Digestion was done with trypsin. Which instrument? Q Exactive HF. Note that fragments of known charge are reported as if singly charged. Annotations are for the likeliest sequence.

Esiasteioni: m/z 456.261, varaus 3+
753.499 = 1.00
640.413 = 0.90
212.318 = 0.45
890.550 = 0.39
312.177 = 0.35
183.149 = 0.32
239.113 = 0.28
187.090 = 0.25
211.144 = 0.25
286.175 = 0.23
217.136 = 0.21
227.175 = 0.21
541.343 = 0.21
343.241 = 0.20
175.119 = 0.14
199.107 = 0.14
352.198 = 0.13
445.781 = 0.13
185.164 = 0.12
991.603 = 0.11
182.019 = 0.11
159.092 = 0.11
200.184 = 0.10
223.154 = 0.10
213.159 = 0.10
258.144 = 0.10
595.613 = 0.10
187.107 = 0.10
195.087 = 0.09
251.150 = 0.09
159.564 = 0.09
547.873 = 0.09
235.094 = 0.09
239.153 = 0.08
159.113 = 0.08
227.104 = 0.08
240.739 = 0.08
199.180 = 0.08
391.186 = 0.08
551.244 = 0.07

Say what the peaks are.
235.09 (a2), 286.18 (y3), 352.20 (internal LTH), 445.78 (y8++), 541.34 (y5), 640.41 (y6), 753.50 (y7), 890.55 (y8), 991.60 (y9)

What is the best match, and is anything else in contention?
MMLTHLVVRPGL
Match confidence: very strong, 99%
Other contenders: none found

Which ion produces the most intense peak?
The ion at m/z 753.499 is y7, corresponding to the last 7 residues (LVVRPGL), charge 1+.